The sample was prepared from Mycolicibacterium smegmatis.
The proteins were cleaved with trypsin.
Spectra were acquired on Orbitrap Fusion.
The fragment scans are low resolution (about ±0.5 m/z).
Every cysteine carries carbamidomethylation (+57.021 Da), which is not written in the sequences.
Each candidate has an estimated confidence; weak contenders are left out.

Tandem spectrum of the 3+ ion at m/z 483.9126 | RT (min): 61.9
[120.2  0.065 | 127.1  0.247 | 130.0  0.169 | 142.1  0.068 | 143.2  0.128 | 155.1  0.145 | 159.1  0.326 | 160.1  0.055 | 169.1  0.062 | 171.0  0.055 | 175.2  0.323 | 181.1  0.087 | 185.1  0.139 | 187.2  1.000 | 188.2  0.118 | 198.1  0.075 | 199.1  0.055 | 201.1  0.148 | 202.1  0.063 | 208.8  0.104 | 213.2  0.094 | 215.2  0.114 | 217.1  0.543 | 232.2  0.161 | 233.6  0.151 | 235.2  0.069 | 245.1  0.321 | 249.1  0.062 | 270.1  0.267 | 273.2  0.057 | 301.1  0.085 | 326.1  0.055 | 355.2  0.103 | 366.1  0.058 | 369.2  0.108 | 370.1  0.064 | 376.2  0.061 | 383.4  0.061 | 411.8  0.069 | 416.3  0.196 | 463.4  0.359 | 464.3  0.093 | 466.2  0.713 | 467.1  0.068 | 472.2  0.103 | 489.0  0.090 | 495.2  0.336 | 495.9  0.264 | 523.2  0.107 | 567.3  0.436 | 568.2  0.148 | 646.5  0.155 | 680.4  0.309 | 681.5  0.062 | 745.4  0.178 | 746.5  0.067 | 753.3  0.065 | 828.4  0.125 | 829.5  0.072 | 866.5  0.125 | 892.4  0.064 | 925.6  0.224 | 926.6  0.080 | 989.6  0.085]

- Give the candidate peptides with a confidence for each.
  GPDLSNWLTPHGR (near certain)

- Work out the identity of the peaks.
  127.1,a2
155.1,b2
159.1,imm. W
175.2,y1
185.1,y3++
215.2,y2-NH3
232.2,y2
233.6,y4++
270.1,b3
355.2,a4
369.2,y3
466.2,y4
467.1,y4 isotope
567.3,y5
568.2,y5 isotope
680.4,y6
681.5,y6 isotope
753.3,b7-NH3
866.5,y7

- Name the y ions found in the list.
  y1, y2, y3, y4, y5, y6 and y7.